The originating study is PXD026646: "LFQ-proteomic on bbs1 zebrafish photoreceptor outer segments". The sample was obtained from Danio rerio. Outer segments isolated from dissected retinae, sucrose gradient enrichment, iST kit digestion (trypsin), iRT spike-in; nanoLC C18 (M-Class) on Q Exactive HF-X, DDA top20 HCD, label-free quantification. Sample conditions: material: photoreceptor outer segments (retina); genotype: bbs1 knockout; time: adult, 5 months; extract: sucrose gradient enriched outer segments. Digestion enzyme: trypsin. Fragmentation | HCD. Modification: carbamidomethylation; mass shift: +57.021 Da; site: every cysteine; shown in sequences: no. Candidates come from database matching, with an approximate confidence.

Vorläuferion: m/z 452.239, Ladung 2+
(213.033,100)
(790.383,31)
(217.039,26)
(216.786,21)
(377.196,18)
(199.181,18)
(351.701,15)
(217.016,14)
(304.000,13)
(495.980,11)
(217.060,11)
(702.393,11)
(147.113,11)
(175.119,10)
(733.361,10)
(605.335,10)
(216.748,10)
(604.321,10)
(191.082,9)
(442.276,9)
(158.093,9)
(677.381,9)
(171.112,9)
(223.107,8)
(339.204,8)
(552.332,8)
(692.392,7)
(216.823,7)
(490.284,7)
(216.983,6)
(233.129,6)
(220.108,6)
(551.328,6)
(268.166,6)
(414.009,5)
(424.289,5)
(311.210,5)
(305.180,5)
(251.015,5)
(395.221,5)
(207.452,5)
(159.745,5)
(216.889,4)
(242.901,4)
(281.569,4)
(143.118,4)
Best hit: LGENIAMR [almost certain, 99%]
Mods: none | Molecular formula: C37H66N12O12S | Theoretical neutral mass: 902.4644 Da | Share of listed intensity explained: 21% | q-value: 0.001 | Residues the ladder does not order: A6-M7
Fragment annotation:
790.383  y7+
377.196  y3+
175.119  y1+
733.361  y6+
604.321  y5+
158.093  y1-NH3+
171.112  b2+
490.284  y4+
143.118  a2+